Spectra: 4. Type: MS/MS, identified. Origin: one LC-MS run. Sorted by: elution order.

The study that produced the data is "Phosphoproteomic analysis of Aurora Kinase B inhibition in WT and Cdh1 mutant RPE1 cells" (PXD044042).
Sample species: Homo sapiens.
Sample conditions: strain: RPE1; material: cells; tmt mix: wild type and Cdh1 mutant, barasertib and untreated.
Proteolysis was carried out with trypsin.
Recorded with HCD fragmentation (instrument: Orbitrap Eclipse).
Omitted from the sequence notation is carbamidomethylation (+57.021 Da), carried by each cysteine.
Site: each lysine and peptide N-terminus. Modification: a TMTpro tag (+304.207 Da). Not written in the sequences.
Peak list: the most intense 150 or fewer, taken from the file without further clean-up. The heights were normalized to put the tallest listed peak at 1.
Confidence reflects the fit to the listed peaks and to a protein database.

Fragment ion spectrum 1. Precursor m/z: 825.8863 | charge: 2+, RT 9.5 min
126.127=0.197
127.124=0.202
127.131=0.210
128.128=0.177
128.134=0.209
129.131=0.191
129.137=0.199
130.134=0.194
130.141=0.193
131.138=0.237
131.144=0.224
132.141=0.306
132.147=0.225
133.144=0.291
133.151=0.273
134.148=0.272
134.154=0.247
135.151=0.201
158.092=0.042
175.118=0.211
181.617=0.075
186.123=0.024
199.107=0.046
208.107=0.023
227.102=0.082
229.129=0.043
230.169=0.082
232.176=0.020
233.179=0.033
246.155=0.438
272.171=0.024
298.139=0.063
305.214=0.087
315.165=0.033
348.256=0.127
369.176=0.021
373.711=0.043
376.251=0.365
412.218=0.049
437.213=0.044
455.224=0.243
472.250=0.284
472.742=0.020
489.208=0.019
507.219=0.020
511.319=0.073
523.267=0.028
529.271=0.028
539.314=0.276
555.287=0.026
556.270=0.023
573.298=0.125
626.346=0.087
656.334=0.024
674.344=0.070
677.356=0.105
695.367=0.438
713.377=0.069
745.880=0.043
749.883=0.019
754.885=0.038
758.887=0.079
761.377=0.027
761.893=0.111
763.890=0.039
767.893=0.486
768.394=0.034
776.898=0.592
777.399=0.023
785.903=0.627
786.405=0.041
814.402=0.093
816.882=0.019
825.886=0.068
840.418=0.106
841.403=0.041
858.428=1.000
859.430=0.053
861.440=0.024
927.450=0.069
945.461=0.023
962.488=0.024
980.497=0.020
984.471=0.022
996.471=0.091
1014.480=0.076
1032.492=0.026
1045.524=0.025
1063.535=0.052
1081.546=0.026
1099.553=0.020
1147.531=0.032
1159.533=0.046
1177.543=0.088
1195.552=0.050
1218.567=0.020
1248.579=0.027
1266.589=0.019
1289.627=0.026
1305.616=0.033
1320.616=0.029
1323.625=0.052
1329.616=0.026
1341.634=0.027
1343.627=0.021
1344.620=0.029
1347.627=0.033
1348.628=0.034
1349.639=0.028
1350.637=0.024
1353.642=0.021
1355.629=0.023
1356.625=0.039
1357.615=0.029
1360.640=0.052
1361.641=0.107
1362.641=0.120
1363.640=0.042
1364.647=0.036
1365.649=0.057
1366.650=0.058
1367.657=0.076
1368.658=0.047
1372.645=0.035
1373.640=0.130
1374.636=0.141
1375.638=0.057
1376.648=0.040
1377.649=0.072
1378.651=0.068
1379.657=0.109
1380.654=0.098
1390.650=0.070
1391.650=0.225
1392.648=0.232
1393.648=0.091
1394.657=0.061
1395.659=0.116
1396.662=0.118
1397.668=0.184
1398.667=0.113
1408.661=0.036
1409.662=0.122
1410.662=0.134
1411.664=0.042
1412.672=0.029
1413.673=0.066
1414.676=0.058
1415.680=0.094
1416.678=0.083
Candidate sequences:
1. AYSS[Phospho]PSTTPEAR, almost certain, 98%
Matched peaks:
reporter: 126.127
reporter: 127.124
reporter: 127.131
reporter: 128.128
reporter: 128.134
reporter: 129.131
reporter: 129.137
reporter: 130.134
reporter: 130.141
reporter: 131.138
reporter: 131.144
reporter: 132.141
reporter: 132.147
reporter: 133.144
reporter: 133.151
reporter: 134.148
reporter: 134.154
reporter: 135.151
y1-NH3: 158.092
y1: 175.118
internal TP: 199.107
internal PE: 227.102
y2-NH3: 229.129
y2: 246.155
internal PEA: 298.139
intact tag: 305.214
a1: 348.256
b1: 376.251
y4-NH3: 455.224
y4: 472.250
a2: 511.319
b2: 539.314
y5-H2O: 555.287
y5-NH3: 556.270
y5: 573.298
b3: 626.346
y6-H2O: 656.334
y6: 674.344
b4-H3PO4: 695.367
y7: 761.377
prec-H3PO4++: 776.898
prec-H3PO4++ isotope: 777.399
prec-H2O++: 816.882
prec++: 825.886
y8-H2O: 840.418
y8-NH3: 841.403
y8: 858.428
y8 isotope: 859.430
y9-H3PO4: 927.450
b7-H3PO4: 980.497
y10-H3PO4: 1014.480
b8-H3PO4: 1081.546
y11-H3PO4: 1177.543

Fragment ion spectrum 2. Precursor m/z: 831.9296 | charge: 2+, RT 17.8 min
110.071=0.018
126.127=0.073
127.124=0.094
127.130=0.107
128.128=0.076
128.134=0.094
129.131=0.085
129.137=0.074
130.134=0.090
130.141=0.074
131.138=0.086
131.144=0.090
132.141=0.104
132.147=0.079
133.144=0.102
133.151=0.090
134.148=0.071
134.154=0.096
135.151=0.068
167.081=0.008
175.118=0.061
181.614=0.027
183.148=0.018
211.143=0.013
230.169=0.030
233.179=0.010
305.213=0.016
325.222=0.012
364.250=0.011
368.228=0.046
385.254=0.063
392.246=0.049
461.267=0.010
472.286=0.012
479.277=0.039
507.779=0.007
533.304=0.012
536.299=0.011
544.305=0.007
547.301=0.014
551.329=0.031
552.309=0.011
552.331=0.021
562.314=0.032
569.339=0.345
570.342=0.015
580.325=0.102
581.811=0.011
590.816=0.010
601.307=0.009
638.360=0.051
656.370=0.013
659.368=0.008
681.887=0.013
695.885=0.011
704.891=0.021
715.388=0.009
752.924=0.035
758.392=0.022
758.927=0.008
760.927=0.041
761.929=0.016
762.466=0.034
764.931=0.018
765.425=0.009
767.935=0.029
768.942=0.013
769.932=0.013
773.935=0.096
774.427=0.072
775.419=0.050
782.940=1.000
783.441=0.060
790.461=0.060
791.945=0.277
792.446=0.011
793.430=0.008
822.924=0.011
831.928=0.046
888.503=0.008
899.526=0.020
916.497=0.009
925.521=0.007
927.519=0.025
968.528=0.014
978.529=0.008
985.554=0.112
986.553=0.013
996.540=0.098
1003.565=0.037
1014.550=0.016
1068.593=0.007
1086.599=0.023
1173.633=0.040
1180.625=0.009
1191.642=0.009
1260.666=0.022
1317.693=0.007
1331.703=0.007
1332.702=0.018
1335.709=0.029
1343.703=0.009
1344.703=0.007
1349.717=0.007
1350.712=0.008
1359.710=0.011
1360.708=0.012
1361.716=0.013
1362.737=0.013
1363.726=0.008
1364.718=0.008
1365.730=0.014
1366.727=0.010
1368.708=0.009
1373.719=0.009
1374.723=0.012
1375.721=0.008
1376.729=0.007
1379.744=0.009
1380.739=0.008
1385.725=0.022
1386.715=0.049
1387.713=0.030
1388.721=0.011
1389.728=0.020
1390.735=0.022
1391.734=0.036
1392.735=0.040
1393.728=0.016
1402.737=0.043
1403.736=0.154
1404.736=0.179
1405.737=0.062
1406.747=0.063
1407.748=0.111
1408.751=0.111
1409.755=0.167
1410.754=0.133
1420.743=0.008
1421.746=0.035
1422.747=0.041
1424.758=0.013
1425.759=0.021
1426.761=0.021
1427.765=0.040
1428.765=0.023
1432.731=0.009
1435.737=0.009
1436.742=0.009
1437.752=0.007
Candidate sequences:
1. SSTPLHS[Phospho]PSPIR, almost certain, 99%
Matched peaks:
imm(H): 110.071
reporter: 126.127
reporter: 127.124
reporter: 127.130
reporter: 128.128
reporter: 128.134
reporter: 129.131
reporter: 129.137
reporter: 130.134
reporter: 130.141
reporter: 131.138
reporter: 131.144
reporter: 132.141
reporter: 132.147
reporter: 133.144
reporter: 133.151
reporter: 134.148
reporter: 134.154
reporter: 135.151
y1: 175.118
internal PL-CO: 183.148
internal PL: 211.143
intact tag: 305.213
a1: 364.250
y3-NH3: 368.228
y3: 385.254
b1: 392.246
b2-H2O: 461.267
y4: 472.286
b2: 479.277
b8-H3PO4++: 547.301
y5-H2O: 551.329
y5-NH3: 552.309
y5-H2O isotope: 552.331
b3-H2O: 562.314
y5: 569.339
y5 isotope: 570.342
b3: 580.325
b9-H3PO4++: 590.816
y6-H3PO4: 638.360
b4-H2O: 659.368
b11-H3PO4++: 695.885
a5: 762.466
y7-H3PO4: 775.419
prec-H3PO4++: 782.940
prec-H3PO4++ isotope: 783.441
b5: 790.461
prec-H2O++: 822.924
prec++: 831.928
y8-H3PO4: 888.503
a6: 899.526
b6: 927.519
y9-H3PO4: 985.554
y9-H3PO4 isotope: 986.553
b7-H3PO4: 996.540
y10-H3PO4: 1086.599
y11-H3PO4: 1173.633
b9-H3PO4: 1180.625

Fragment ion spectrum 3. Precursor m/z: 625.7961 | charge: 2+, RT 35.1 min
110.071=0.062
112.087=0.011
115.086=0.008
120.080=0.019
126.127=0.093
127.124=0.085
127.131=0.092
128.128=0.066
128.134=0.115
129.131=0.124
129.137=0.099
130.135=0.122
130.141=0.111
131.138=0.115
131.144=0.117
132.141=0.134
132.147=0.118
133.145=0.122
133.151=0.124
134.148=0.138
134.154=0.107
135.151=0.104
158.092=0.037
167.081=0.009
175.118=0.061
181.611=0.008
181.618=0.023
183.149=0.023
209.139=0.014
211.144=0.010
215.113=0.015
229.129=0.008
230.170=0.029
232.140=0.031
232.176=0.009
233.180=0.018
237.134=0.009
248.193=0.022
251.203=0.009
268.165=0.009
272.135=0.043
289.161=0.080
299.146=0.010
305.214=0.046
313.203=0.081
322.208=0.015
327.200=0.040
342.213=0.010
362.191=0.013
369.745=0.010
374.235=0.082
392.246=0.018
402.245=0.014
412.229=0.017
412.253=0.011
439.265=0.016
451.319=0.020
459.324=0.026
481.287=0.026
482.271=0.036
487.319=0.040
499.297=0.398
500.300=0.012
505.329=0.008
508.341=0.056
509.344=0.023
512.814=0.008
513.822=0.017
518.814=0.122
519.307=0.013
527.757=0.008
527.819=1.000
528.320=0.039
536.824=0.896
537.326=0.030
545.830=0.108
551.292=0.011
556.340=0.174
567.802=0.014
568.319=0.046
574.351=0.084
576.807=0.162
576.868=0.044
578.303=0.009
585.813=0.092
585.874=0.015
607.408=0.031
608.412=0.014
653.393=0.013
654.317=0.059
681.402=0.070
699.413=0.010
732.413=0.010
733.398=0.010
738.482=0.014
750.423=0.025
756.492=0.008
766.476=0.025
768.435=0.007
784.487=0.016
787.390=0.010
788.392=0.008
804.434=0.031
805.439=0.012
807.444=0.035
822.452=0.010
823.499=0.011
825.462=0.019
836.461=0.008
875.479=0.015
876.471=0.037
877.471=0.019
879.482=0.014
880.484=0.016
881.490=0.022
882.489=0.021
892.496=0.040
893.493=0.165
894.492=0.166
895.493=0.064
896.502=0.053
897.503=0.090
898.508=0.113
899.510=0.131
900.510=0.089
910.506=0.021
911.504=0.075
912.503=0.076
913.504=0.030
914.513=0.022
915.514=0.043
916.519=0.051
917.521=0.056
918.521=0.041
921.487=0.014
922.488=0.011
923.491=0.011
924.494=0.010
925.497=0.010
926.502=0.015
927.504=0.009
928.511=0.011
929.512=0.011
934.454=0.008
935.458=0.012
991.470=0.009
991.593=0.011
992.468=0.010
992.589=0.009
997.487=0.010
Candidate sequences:
1. S[Phospho]LS[Phospho]PLGGR, almost certain, 99%
Matched peaks:
imm(R-NH3): 112.087
reporter: 126.127
reporter: 127.124
reporter: 127.131
reporter: 128.128
reporter: 128.134
reporter: 129.131
reporter: 129.137
reporter: 130.135
reporter: 130.141
reporter: 131.138
reporter: 131.144
reporter: 132.141
reporter: 132.147
reporter: 133.145
reporter: 133.151
reporter: 134.148
reporter: 134.154
reporter: 135.151
y1-NH3: 158.092
y1: 175.118
y2-NH3: 215.113
y2: 232.140
y3-NH3: 272.135
y3: 289.161
intact tag: 305.214
y4: 402.245
y5-NH3: 482.271
b2-H3PO4: 487.319
y5: 499.297
y5 isotope: 500.300
y6-H3PO4: 568.319
prec-H3PO4++: 576.807
b3-H3PO4: 654.317
y7-H3PO4: 681.402

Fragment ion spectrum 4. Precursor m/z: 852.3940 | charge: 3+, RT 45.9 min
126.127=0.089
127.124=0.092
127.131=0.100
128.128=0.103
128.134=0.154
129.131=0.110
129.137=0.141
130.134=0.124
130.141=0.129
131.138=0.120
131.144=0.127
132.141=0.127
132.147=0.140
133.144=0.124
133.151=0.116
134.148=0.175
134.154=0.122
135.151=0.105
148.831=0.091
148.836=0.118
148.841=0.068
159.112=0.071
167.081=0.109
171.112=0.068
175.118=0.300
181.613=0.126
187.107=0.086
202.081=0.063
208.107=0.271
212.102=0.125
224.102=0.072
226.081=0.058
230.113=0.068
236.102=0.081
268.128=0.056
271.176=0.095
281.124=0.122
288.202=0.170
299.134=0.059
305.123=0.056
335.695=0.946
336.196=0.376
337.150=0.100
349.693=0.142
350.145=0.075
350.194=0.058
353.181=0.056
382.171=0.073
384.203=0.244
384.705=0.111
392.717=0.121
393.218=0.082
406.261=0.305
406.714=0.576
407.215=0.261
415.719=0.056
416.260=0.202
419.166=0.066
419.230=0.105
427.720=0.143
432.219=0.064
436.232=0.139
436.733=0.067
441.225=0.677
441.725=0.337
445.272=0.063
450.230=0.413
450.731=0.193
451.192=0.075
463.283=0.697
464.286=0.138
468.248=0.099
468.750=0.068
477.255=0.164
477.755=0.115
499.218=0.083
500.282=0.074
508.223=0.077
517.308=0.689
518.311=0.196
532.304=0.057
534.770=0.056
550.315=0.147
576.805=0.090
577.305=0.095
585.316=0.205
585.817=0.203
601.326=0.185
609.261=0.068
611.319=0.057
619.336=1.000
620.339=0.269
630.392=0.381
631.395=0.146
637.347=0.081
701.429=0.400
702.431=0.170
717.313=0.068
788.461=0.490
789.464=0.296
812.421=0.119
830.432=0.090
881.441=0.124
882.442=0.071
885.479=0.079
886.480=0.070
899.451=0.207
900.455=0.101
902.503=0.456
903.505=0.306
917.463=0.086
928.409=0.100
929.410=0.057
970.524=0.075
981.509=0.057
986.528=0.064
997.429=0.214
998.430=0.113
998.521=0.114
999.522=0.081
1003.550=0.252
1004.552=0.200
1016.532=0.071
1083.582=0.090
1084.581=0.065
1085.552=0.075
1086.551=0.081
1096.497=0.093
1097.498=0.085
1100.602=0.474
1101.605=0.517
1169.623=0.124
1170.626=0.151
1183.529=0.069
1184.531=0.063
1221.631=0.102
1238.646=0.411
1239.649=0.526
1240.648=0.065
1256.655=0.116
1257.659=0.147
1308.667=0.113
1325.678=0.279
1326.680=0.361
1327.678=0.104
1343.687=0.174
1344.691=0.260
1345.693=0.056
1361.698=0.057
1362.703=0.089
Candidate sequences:
1. TGSS[Phospho]PNSVSSS[Phospho]PTNSAITQLR, highly likely, 95%
Matched peaks:
reporter: 126.127
reporter: 127.124
reporter: 127.131
reporter: 128.128
reporter: 128.134
reporter: 129.131
reporter: 129.137
reporter: 130.134
reporter: 130.141
reporter: 131.138
reporter: 131.144
reporter: 132.141
reporter: 132.147
reporter: 133.144
reporter: 133.151
reporter: 134.148
reporter: 134.154
reporter: 135.151
internal SV-CO: 159.112
y1: 175.118
internal SV: 187.107
internal NS: 202.081
internal PN: 212.102
internal TQ: 230.113
y2-NH3: 271.176
internal PNS-H2O: 281.124
y2: 288.202
internal PNS: 299.134
b1: 406.261
y3: 416.260
b2-H2O: 445.272
b2: 463.283
b2 isotope: 464.286
y4-NH3: 500.282
y4: 517.308
y4 isotope: 518.311
b3-H2O: 532.304
b3: 550.315
y11-H3PO4++: 585.316
y11-H3PO4++ isotope: 585.817
b4-H3PO4: 619.336
b4-H3PO4 isotope: 620.339
y5: 630.392
y5 isotope: 631.395
y6: 701.429
y6 isotope: 702.431
b4: 717.313
y7: 788.461
y7 isotope: 789.464
b6-H3PO4: 830.432
y8-NH3: 885.479
y8-NH3 isotope: 886.480
y8: 902.503
y8 isotope: 903.505
b7-H3PO4: 917.463
b6: 928.409
b6 isotope: 929.410
y9-NH3: 986.528
b7-H2O: 997.429
b7-H2O isotope: 998.430
y9: 1003.550
y9 isotope: 1004.552
b8-H3PO4: 1016.532
y10-NH3: 1083.582
y10-NH3 isotope: 1084.581
b8-H2O: 1096.497
b8-H2O isotope: 1097.498
y10: 1100.602
y10 isotope: 1101.605
y11-H3PO4: 1169.623
y11-H3PO4 isotope: 1170.626
b9-H2O: 1183.529
b9-H2O isotope: 1184.531
y12-H3PO4: 1256.655
y12-H3PO4 isotope: 1257.659
y13-H3PO4: 1343.687
y13-H3PO4 isotope: 1344.691
y13-H3PO4 2nd isotope: 1345.693